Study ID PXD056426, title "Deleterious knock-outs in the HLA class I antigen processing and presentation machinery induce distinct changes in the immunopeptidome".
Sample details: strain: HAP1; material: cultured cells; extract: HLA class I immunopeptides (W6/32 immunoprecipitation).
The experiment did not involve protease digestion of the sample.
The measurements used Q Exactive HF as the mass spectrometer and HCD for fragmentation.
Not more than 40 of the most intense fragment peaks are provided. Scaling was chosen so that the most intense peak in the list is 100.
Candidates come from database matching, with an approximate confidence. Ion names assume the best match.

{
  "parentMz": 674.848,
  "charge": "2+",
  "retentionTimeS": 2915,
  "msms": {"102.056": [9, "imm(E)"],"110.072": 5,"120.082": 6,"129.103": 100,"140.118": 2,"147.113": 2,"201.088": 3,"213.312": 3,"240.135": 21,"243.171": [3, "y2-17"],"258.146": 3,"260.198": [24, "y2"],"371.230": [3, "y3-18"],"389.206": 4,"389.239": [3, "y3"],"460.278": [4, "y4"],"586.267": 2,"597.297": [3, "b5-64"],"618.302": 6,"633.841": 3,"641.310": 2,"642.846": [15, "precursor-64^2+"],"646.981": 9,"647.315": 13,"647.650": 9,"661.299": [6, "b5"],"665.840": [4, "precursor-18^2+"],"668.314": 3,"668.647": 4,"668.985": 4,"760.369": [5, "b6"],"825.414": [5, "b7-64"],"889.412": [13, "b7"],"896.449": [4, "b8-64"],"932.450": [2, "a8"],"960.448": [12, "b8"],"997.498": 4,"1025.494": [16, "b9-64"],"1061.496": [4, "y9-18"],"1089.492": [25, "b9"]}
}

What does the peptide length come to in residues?
It has 11 residues.

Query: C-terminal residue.
Leucine or isoleucine, i.e. L/I.

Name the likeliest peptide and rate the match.
RLM(ox)EDVEAEKL
Probability correct: 0.99

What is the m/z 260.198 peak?
The signal at m/z 260.198 is annotated y2: the last 2 residues (KL), charge 1+.

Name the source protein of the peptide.
Inactive glycosyltransferase 25 family member 3 (CERCAM, Q5T4B2), residues 429 to 439.